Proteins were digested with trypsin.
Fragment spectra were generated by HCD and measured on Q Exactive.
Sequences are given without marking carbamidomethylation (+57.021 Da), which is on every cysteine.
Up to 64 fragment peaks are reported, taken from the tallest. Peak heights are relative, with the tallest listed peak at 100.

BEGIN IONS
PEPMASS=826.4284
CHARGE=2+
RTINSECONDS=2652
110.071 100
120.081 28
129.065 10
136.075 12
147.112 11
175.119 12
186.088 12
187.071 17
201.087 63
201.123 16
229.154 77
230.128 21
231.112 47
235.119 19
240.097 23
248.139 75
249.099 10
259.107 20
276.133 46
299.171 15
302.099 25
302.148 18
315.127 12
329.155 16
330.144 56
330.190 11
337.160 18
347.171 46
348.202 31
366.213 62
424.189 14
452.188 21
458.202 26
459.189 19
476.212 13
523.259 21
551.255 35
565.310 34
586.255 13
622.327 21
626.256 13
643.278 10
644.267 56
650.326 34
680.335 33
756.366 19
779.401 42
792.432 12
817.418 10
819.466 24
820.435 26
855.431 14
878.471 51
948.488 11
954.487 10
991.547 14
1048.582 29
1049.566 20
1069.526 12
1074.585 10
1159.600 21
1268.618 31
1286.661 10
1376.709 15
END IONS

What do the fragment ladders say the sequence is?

The precursor, m/z 826.4284 with charge state 2+, has neutral mass 1650.842 Da.

Starting from water plus a proton (19.018), the y series reads from the C-terminus:
y2 229.154: +210.136 = maybe L/I + P; order not shown
y3 366.213: +137.059 = H
y5 565.310: +199.097 = maybe A + Q; order not shown
y6 680.335: +115.025 = D
y7 779.401: +99.066 = V
y8 878.471: +99.070 = V
y9 991.547: +113.076 = L/I
y10 1048.582: +57.035 = G
y(n) 1376.709: +328.127 = an unresolved gap
Subtracting the last y ion from MH+: 275.14 = maybe F + Q, or K + M(+15.99); order not shown

b ladder as read from the N-terminus, with a proton (1.007) as the base:
b2 276.133: +275.126 = maybe F + Q, or K + M(+15.99); order not shown
b3 347.171: +71.038 = A
b4 476.212: +129.041 = E

Between the cleavages of b 476.212 and y 1048.582, by the precursor mass: 128.06 = Q

These singly charged ions give only part of the sequence: <275.126>AEQGLVVD<199.097>H<210.136>. Leu and Ile weigh the same, so both are written L.

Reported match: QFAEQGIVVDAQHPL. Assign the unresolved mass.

- QF: calculated 275.127, observed 275.126
- AQ: calculated 199.096, observed 199.097
- PL: calculated 210.137, observed 210.136
Whole peptide: calculated 1650.837 Da, measured 1650.842.

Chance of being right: 99%
Peak annotations: H immonium = 110.071, F immonium = 120.081, internal QG = 186.088, internal DA = 187.071, internal AE = 201.087, y2 = 229.154, internal HP = 235.119, a2 = 248.139, b2-17 = 259.107, b2 = 276.133, internal QGI = 299.171, internal EQG = 315.127, b3-18 = 329.155, b3-17 = 330.144, internal AQH = 337.160, b3 = 347.171, y3-18 = 348.202, y3 = 366.213, internal DAQH = 452.188, b4-18 = 458.202, b4-17 = 459.189, b4 = 476.212, y5 = 565.310, b5-18 = 586.255, b6-18 = 643.278, b6-17 = 644.267, y6 = 680.335, b7-18 = 756.366, y7 = 779.401, parent-18^2 = 817.418, b8-18 = 855.431, y8 = 878.471, y9 = 991.547, y10 = 1048.582, b10-18 = 1069.526, y11-17 = 1159.600, b12-18 = 1268.618, y13 = 1376.709